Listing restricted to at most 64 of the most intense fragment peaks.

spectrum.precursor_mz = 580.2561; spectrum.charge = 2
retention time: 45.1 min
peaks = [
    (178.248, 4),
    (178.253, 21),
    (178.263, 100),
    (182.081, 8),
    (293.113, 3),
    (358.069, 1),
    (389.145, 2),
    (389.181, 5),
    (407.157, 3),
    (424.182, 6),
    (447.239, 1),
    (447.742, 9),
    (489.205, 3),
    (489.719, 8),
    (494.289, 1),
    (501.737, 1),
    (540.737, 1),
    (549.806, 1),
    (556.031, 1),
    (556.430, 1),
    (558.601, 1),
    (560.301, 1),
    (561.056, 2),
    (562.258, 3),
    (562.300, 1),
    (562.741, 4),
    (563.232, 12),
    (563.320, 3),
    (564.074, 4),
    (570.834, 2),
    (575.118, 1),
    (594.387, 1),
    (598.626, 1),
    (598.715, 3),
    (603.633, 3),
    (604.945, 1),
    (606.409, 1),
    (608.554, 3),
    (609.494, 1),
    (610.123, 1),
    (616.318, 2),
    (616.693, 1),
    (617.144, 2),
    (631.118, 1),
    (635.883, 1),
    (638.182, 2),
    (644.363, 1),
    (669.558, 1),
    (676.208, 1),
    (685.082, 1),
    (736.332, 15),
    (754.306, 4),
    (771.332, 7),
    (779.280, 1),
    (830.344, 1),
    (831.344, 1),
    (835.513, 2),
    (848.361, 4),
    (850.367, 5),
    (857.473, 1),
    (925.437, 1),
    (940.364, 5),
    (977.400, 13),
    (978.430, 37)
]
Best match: YPQPSYNQY [confident, 98%]
Elemental formula: C54H70N12O17 | Calculated mass: 1158.4982 Da | Precursor mass error: -0.5 ppm | Share of listed intensity explained: 27% | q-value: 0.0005 | From protein: Heterogeneous nuclear ribonucleoprotein U-like protein 1 (HNRNPUL1, Q9BUJ2) | Organism: Homo sapiens | Observed mass: 1158.498 Da | Order taken from the database: Y1-Q3, P4-Y6
Matched peaks:
- y1, 182.08
- y2-NH3, 293.11
- b3, 389.18
- y3-NH3, 407.16
- y3, 424.18
- b6, 736.33
- y6-NH3, 754.31
- y6, 771.33
- b7, 850.37
- b8, 978.43

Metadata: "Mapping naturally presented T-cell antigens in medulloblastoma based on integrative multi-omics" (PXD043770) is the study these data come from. Organism(s): Homo sapiens. Enzyme: none (no digestion step). The instrument in this experiment was Orbitrap Fusion Lumos; ions were fragmented by CID.